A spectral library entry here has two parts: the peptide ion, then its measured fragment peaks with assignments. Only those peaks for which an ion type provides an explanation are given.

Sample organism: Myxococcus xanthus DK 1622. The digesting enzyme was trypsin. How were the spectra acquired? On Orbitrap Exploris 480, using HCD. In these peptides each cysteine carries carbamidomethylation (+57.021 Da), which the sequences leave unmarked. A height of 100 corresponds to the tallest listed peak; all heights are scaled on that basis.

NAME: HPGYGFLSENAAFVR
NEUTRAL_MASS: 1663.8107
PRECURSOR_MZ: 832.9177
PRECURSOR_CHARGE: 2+
|| m/z || Intensity [%] || label ||
|| 274.130 || 12.8 || b3-H2O ||
|| 274.185 || 1.4 || y2 ||
|| 292.141 || 1.4 || b3 ||
|| 318.145 || 2.8 || int. PGY ||
|| 375.164 || 2.3 || int. PGYG ||
|| 421.256 || 1.6 || y3 ||
|| 455.203 || 1.8 || b4 ||
|| 492.294 || 1.1 || y4 ||
|| 522.235 || 2.8 || int. PGYGF ||
|| 563.332 || 1.8 || y5 ||
|| 635.322 || 2.2 || int. PGYGFL ||
|| 677.375 || 3.7 || y6 ||
|| 755.381 || 1.4 || y14-H2O²⁺ ||
|| 755.876 || 2.2 || y14-NH3²⁺ ||
|| 764.384 || 33.6 || y14²⁺ ||
|| 764.884 || 35.7 || y14²⁺+i ||
|| 772.380 || 1.1 || b7 ||
|| 789.388 || 1.0 || y7-NH3 ||
|| 806.417 || 2.7 || y7 ||
|| 823.908 || 84.1 || precursor-H2O²⁺ ||
|| 824.409 || 100.0 || precursor-H2O²⁺+i ||
|| 893.449 || 10.2 || y8 ||
|| 1006.533 || 7.6 || y9 ||
|| 1153.601 || 3.5 || y10 ||
|| 1210.624 || 7.9 || y11 ||
|| 1373.684 || 8.7 || y12 ||
|| 1430.711 || 37.5 || y13 ||
|| 1490.715 || 1.3 || b14 ||
|| 1527.762 || 9.2 || y14 ||
Assignment confidence: good